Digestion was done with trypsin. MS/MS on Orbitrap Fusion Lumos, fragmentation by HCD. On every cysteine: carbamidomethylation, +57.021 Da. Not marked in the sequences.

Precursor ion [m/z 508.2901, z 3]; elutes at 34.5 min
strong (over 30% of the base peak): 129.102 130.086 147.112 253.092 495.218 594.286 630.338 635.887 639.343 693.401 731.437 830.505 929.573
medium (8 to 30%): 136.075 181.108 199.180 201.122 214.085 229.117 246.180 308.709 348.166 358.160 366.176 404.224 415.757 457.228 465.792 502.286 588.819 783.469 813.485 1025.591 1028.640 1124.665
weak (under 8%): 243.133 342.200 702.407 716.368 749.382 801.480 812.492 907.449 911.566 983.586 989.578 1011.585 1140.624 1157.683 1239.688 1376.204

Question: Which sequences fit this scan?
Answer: HDIEVVVDRLTVK
P(correct): 0.99

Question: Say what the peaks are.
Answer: 129.102 y1-H2O, 130.086 y1-NH3, 147.112 y1, 201.122 int(TV), 229.117 int(DI), 243.133 int(IE), 246.180 y2, 253.092 b2, 308.709 y5++, 342.200 int(IEV), 348.166 b3-H2O, 358.160 int(DIE), 366.176 b3, 415.757 y7++, 457.228 int(DIEV), 495.218 b4, 502.286 p-H2O+++, 588.819 b10++, 594.286 b5, 630.338 b11-H2O++, 635.887 y11++, 639.343 b11++, 693.401 y12++, 731.437 y6, 812.492 y7-H2O, 813.485 y7-NH3, 830.505 y7, 907.449 b8, 911.566 y8-H2O, 929.573 y8, 1028.640 y9, 1157.683 y10

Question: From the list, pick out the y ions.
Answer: y1, y2, y5, y6, y7, y8, y9, y10, y11 and y12.

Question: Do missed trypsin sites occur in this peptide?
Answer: 1, located after R9.

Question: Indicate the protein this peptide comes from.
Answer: UvrABC system protein A (uvrA, A0QYW4), residues 199 to 211.

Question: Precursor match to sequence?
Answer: Error in ppm: -2.0 (calculated m/z 508.2911).